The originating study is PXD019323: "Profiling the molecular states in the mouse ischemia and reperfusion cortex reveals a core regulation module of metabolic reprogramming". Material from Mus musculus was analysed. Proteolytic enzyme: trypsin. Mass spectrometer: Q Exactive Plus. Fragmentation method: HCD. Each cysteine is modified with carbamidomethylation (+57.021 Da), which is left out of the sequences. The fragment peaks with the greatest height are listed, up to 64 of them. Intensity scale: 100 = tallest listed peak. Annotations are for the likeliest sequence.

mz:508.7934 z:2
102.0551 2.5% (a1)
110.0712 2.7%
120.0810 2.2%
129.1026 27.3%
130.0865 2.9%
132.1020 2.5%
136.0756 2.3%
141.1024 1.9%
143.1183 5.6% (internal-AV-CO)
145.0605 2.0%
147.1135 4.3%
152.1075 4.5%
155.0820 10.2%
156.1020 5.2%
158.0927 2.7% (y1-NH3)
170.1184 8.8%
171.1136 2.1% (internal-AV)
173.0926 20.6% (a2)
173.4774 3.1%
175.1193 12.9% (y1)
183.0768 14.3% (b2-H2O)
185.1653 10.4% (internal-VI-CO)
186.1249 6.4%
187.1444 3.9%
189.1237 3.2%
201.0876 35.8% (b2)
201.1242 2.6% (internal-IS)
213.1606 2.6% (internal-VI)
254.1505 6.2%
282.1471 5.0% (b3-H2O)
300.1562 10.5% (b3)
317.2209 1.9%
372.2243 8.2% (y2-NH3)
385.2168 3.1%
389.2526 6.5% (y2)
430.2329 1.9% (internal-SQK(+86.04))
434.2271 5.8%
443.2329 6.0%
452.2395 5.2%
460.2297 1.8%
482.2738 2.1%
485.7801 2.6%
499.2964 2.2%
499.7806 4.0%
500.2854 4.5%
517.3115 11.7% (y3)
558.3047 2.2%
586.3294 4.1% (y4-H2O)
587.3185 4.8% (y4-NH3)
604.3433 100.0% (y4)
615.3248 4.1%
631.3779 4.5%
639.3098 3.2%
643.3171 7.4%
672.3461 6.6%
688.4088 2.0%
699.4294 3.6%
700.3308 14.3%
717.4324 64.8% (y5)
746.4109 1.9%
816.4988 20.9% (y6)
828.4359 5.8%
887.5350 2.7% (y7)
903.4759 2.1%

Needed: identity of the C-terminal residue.
R, that is, arginine.

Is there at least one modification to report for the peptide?
Yes, hydroxyisobutyrylation on K7.

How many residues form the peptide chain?
Number of residues: 8.

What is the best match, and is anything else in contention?
EAVISQK(+86.04)R
Confidence: 0.90

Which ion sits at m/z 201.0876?
Identity of m/z 201.0876: b2 - the first 2 residues (EA), charge 1+.

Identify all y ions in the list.
y1, y2, y3, y4, y5, y6 and y7.

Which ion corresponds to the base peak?
At m/z 604.3433: y4, corresponding to the last 4 residues (SQKR), charge 1+.

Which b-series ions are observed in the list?
b2 and b3.